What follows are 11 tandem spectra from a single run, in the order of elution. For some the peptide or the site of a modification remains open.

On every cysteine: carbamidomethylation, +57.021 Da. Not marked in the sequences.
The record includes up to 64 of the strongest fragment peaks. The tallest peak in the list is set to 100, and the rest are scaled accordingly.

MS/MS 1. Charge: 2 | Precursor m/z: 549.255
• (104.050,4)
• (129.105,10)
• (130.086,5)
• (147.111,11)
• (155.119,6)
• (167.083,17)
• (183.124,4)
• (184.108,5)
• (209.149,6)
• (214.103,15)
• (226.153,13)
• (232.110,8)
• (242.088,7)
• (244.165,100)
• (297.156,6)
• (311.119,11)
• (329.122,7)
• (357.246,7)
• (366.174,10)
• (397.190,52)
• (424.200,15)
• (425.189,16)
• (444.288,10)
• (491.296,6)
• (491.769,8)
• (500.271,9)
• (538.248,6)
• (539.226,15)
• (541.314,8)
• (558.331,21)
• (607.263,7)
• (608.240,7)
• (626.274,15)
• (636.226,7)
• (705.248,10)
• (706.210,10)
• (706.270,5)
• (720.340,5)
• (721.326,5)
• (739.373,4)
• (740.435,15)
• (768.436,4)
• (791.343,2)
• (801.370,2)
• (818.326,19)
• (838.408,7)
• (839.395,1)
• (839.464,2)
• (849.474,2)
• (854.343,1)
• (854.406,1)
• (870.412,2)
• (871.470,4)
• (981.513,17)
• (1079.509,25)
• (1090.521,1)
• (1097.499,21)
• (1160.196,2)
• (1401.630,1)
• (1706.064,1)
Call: QMS[+79.9663]INSIPK
Chance of being right: 0.99
Calculated monoisotopic mass: 1096.4988 Da
Explained intensity: 40%
Cleavages seen: 6 of 8
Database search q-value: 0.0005
Ions assigned: immonium M at 104.050 | y1-17 at 130.086 | y1 at 147.111 | y2-18 at 226.153 | a2 at 232.110 | y2 at 244.165 | b3-98 at 329.122 | y3 at 357.246 | y4 at 444.288 | precursor-98(2+) at 500.271 | y5 at 558.331 | b5-18 at 636.226 | y7-98 at 740.435 | y7 at 838.408 | b7 at 854.343 | y8-98 at 871.470 | precursor at 1097.499

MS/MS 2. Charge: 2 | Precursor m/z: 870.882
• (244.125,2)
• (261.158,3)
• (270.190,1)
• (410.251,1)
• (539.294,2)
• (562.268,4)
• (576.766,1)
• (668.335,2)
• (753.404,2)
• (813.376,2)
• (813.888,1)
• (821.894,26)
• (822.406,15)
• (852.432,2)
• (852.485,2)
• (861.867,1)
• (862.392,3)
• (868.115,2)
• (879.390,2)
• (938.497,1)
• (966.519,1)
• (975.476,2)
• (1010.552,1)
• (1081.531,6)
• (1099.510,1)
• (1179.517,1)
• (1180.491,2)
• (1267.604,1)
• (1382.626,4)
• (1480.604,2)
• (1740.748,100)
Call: RLAS[+79.9663]EELANDWDNK
Chance of being right: 0.99
Calculated monoisotopic mass: 1739.7516 Da
Explained intensity: 30%
Cleavages seen: 4 of 13
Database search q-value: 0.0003
Ions assigned: y2-17 at 244.125 | y2 at 261.158 | b2 at 270.190 | b4-98 at 410.251 | b5-98 at 539.294 | y4 at 562.268 | b6-98 at 668.335 | precursor-98(2+) at 821.894 | precursor-18(2+) at 861.867 | b7 at 879.390 | b9-98 at 966.519 | b10-98 at 1081.531 | b10 at 1179.517 | b11-98 at 1267.604 | b12-98 at 1382.626 | b12 at 1480.604

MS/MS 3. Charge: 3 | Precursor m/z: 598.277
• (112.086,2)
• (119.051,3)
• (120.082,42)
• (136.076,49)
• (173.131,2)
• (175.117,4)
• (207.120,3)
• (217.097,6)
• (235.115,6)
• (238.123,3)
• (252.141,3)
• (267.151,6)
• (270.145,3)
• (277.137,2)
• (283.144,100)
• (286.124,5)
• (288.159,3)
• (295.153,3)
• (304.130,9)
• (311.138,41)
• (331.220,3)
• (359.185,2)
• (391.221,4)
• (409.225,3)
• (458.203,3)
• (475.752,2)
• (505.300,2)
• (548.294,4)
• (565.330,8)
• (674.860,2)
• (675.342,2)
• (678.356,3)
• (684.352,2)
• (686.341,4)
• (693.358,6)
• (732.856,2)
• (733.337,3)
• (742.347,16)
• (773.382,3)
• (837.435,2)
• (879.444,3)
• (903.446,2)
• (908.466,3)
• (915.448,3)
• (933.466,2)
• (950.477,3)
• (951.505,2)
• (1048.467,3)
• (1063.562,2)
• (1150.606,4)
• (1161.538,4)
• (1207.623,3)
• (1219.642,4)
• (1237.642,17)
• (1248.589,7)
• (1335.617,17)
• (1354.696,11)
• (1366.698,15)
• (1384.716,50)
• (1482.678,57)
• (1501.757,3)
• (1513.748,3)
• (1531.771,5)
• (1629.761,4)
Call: YFFSSLAASSS[+79.9663]PHRR
Chance of being right: 0.70
Close rivals: YFFSSLAASS[+79.9663]SPHRR [0.15]; YFFSSLAAS[+79.9663]SSPHRR [0.15]
The peaks do not settle the modification site.
Ions assigned for the first candidate: immonium R-17 at 112.086 | immonium F at 120.082 | immonium Y at 136.076 | y1 at 175.117 | a2 at 283.144 | b2 at 311.138 | y2 at 331.220 | int. PHR at 391.221 | b3 at 458.203 | y9-98(2+) at 475.752 | y4 at 565.330 | y13-17(2+) at 733.337 | y8-98 at 879.444 | y9-98 at 950.477 | y9 at 1048.467 | y10-98 at 1063.562 | y11-98 at 1150.606 | y10 at 1161.538 | y12-98 at 1237.642 | y11 at 1248.589 | y12 at 1335.617 | y13-98 at 1384.716 | y13 at 1482.678 | y14-98 at 1531.771 | y14 at 1629.761

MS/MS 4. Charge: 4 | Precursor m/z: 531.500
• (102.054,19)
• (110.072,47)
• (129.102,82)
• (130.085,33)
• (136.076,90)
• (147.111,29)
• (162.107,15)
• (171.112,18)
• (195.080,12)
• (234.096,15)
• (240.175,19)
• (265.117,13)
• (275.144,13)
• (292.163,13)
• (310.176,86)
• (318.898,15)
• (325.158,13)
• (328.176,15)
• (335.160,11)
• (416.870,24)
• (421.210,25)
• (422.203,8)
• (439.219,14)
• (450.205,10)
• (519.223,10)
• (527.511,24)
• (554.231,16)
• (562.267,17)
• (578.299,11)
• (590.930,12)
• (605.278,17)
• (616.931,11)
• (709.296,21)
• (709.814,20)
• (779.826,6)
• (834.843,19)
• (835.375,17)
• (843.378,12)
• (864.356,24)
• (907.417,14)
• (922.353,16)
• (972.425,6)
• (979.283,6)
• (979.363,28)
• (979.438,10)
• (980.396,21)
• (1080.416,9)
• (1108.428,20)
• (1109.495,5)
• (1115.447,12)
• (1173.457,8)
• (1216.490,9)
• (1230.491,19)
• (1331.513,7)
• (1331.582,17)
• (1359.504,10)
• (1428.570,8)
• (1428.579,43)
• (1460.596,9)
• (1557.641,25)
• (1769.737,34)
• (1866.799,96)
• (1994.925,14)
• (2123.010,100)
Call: KKPTGGHGGGRYEEDDEYK
Chance of being right: 0.90
Calculated monoisotopic mass: 2121.9716 Da
Explained intensity: 48%
Cleavages seen: 7 of 18
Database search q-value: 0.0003
Ions assigned: immonium E at 102.054 | immonium H at 110.072 | b2(2+) at 129.102 | y1-17 at 130.085 | immonium Y at 136.076 | y1 at 147.111 | b2-17 at 240.175 | y2 at 310.176 | int. GGGR at 328.176 | y3-18 at 421.210 | y3 at 439.219 | b16(3+) at 562.267 | b17(3+) at 605.278 | y12(2+) at 709.296 | y15(2+) at 834.843 | b17(2+) at 907.417 | y16 at 1769.737 | y17 at 1866.799

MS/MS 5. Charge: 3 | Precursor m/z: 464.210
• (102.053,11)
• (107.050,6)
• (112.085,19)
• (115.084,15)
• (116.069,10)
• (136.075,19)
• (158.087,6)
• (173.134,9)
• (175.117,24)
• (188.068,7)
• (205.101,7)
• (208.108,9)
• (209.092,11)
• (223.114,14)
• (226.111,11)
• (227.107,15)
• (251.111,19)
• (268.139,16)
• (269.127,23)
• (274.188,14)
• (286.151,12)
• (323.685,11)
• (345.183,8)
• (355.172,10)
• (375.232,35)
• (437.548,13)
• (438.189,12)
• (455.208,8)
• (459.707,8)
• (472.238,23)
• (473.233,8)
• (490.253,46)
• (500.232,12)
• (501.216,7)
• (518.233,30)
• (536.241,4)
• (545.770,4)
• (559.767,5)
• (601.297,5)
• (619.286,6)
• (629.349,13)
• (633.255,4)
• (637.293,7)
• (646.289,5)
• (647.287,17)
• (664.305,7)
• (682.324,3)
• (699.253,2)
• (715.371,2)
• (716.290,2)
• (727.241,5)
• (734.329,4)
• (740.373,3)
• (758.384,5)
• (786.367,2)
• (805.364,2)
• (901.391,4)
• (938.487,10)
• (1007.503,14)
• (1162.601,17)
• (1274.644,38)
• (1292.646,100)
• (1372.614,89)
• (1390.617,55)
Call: ERS[+79.9663]YERDTVR
Chance of being right: 0.99
Calculated monoisotopic mass: 1389.6038 Da
Explained intensity: 41%
Cleavages seen: 7 of 9
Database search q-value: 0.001
Ions assigned: a1 at 102.053 | immonium Y at 136.075 | y1 at 175.117 | b2-18 at 268.139 | b2-17 at 269.127 | y2 at 274.188 | b2 at 286.151 | y5(2+) at 323.685 | b3-98 at 355.172 | y3 at 375.232 | b7-98(2+) at 459.707 | y4-17 at 473.233 | y4 at 490.253 | b4-98 at 518.233 | b9-98(2+) at 559.767 | y5-17 at 629.349 | b5-98 at 647.287 | b5-18 at 727.241 | y6-17 at 758.384 | y7 at 938.487 | y8-98 at 1007.503 | precursor at 1390.617

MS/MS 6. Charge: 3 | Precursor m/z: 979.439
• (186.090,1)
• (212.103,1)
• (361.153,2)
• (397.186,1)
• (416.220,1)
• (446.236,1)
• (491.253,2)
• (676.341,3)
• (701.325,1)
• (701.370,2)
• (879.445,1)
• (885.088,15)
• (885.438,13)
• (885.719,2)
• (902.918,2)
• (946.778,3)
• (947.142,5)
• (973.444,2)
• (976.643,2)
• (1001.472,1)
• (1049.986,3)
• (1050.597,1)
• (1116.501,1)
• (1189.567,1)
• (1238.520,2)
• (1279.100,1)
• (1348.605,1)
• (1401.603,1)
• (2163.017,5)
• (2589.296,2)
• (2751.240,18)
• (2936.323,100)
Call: NAPGGPLS[+79.9663]PGGFSVNRPGTGGM[+15.9949]M[+15.9949]PGMPGAR
Chance of being right: 0.25
Close rivals: NAPGGPLS[+79.9663]PGGFSVNRPGTGGMM[+15.9949]PGM[+15.9949]PGAR [0.20]; NAPGGPLS[+79.9663]PGGFSVNRPGTGGM[+15.9949]MPGM[+15.9949]PGAR [0.15]
The peaks do not settle the modification site.
Ions assigned for the first candidate: b2 at 186.090 | b5 at 397.186 | b8-98 at 676.341 | y18(2+) at 902.918 | precursor-98(3+) at 946.778 | precursor-18(3+) at 973.444 | y23-98(2+) at 1116.501 | y14 at 1348.605 | y22 at 2163.017 | y28 at 2751.240 | precursor at 2936.323

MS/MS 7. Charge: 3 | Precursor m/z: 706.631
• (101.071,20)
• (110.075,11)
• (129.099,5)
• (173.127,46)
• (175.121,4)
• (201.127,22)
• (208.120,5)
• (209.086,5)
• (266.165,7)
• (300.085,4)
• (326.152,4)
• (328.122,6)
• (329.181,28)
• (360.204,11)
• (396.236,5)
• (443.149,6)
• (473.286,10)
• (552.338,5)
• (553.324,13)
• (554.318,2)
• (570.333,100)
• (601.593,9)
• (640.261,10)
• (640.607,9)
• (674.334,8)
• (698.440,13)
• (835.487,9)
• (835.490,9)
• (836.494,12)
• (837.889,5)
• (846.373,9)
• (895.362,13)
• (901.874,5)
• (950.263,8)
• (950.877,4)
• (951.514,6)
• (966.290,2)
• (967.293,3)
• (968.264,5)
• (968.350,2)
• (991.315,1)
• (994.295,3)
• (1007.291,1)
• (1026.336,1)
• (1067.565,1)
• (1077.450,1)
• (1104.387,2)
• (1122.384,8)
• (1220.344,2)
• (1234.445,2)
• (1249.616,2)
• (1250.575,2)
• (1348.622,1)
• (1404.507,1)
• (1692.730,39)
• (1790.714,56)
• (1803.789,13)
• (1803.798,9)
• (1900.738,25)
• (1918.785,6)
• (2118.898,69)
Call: TVQPDDDS[+79.9663]DDDHKPLGQR
Chance of being right: 0.90
Calculated monoisotopic mass: 2116.8699 Da
Explained intensity: 46%
Cleavages seen: 8 of 17
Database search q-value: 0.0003
Ions assigned: immonium Q at 101.071 | a2 at 173.127 | y1 at 175.121 | b2 at 201.127 | b3 at 329.181 | y3 at 360.204 | y4 at 473.286 | y5-17 at 553.324 | y5 at 570.333 | y6 at 698.440 | y7 at 835.490 | y15-98(2+) at 846.373 | y15(2+) at 895.362 | y16-17(2+) at 950.877 | y11-98 at 1249.616 | y16-17 at 1900.738

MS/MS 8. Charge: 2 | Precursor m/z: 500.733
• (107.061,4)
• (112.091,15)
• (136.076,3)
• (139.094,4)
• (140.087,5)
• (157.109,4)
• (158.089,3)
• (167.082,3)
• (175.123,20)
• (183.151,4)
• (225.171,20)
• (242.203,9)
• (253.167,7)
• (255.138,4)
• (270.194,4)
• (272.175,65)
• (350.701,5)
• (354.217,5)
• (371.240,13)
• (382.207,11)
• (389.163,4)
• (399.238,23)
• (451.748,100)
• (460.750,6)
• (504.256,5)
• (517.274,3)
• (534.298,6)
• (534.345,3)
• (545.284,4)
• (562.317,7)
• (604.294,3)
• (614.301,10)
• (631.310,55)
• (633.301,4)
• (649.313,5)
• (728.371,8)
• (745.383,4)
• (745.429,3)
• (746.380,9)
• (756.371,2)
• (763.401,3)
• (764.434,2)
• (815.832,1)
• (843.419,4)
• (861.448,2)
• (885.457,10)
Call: RLEYS[+79.9663]PR
Chance of being right: 0.85
Calculated monoisotopic mass: 999.4539 Da
Explained intensity: 63%
Cleavages seen: 3 of 6
Ions assigned: immonium Y at 136.076 | y1-18 at 157.109 | b2-17 at 253.167 | b2 at 270.194 | y2 at 272.175 | a3 at 371.240 | b3-17 at 382.207 | b3 at 399.238 | precursor-98(2+) at 451.748 | y4-98 at 504.256 | b5-98 at 631.310 | y5-98 at 633.301 | b6-98 at 728.371 | y6-98 at 746.380

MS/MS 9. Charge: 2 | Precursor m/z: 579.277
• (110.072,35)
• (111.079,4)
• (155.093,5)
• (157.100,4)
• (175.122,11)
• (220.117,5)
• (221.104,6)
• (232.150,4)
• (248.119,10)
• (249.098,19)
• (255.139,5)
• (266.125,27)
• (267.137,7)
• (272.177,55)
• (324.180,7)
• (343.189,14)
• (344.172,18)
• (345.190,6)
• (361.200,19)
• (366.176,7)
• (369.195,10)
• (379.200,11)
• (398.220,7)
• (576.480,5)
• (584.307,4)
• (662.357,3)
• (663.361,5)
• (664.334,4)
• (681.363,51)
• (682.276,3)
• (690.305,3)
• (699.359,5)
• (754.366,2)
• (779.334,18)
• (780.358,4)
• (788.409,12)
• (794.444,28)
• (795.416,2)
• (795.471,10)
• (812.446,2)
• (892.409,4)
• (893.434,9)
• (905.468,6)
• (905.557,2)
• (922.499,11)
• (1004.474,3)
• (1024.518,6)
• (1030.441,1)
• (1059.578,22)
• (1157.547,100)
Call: HQLPSVGS[+79.9663]PR
Chance of being right: 0.99
Calculated monoisotopic mass: 1156.5390 Da
Explained intensity: 66%
Cleavages seen: 5 of 9
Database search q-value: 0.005
Ions assigned: immonium H at 110.072 | y1 at 175.122 | b2-18 at 248.119 | b2-17 at 249.098 | b2 at 266.125 | y2 at 272.177 | b3-18 at 361.200 | y4-98 at 398.220 | y6-98 at 584.307 | b6 at 662.357 | y7-98 at 681.363 | y7 at 779.334 | b8-98 at 788.409 | y8-98 at 794.444 | y9-98 at 922.499 | precursor at 1157.547

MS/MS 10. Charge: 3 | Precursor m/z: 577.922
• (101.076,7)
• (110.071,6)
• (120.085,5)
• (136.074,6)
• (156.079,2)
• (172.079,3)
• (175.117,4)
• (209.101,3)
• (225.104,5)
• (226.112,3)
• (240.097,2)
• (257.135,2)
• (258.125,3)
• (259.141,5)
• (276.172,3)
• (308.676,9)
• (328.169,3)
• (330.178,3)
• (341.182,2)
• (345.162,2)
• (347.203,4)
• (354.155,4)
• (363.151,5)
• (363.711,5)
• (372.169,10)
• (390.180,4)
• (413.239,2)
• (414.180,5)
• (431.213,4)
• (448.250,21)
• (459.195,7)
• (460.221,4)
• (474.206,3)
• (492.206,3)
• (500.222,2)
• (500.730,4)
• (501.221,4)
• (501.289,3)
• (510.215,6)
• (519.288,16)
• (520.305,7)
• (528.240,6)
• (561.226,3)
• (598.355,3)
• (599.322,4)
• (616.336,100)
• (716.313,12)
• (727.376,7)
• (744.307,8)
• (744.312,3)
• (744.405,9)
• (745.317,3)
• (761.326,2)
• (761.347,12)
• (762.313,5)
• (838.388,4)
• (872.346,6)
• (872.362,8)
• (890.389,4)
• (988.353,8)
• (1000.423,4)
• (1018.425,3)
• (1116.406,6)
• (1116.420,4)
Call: YAHSSS[+79.9663]FQQPATATR
Chance of being right: 0.60
Close rivals: YAHSS[+79.9663]SFQQPATATR [0.35]
The peaks do not settle the modification site.
Ions assigned for the first candidate: immonium H at 110.071 | immonium Y at 136.074 | y1 at 175.117 | int. AH at 209.101 | y2-17 at 259.141 | y2 at 276.172 | y6(2+) at 308.676 | y3-17 at 330.178 | int. PATA at 341.182 | y3 at 347.203 | b3-18 at 354.155 | b3 at 372.169 | y4 at 448.250 | b4 at 459.195 | y5 at 519.288 | y6-17 at 599.322 | y6 at 616.336 | y7-17 at 727.376 | y7 at 744.405 | b7-98 at 762.313 | b8-98 at 890.389 | b8 at 988.353 | b9-98 at 1018.425 | b9 at 1116.420

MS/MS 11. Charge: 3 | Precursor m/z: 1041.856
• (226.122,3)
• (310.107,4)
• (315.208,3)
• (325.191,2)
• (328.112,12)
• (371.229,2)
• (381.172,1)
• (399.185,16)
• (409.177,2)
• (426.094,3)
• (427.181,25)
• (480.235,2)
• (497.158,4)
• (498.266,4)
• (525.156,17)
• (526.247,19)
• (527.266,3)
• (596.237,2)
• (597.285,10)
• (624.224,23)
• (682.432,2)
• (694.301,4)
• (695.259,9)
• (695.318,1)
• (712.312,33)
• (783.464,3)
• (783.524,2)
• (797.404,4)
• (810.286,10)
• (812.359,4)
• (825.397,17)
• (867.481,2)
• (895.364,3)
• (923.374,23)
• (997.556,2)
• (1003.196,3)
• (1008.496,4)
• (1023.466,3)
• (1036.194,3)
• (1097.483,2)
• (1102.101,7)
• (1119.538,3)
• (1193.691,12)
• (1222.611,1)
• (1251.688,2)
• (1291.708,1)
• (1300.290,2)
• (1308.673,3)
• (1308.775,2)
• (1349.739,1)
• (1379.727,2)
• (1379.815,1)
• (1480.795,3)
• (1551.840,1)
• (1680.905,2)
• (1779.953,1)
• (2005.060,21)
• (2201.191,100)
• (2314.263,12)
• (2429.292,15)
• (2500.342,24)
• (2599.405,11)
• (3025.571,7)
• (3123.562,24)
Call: [+42.0106]-S[+79.9663]TDVVADIPVPQVEATADPVVDTPAAKPAK
Chance of being right: 0.75
Close rivals: [+42.0106]-ST[+79.9663]DVVADIPVPQVEATADPVVDTPAAKPAK [0.25]
The peaks do not settle the modification site.
Ions assigned for the first candidate: y3 at 315.208 | b3-98 at 328.112 | b3 at 426.094 | b4-98 at 427.181 | b4 at 525.156 | b5-98 at 526.247 | b6-98 at 597.285 | b5 at 624.224 | y7 at 682.432 | b6 at 695.259 | b7-98 at 712.312 | y8 at 783.464 | b7 at 810.286 | b8-98 at 825.397 | b8 at 923.374 | y10 at 997.556 | precursor-17(3+) at 1036.194 | y12 at 1193.691 | y13-17 at 1291.708 | y27(2+) at 1349.739 | y14 at 1379.727 | y15 at 1480.795 | y16 at 1551.840 | y17 at 1680.905 | y18 at 1779.953 | y20 at 2005.060 | y22 at 2201.191 | y23 at 2314.263 | y24 at 2429.292 | y25 at 2500.342 | y26 at 2599.405 | precursor at 3123.562

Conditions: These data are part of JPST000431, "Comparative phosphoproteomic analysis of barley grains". Sample details: organism: Hordeum vulgare; material: seed embryo; extract: phosphopeptide enrichment (HAMMOC). The enzyme used for digestion was trypsin. MS/MS acquired on TripleTOF 5600.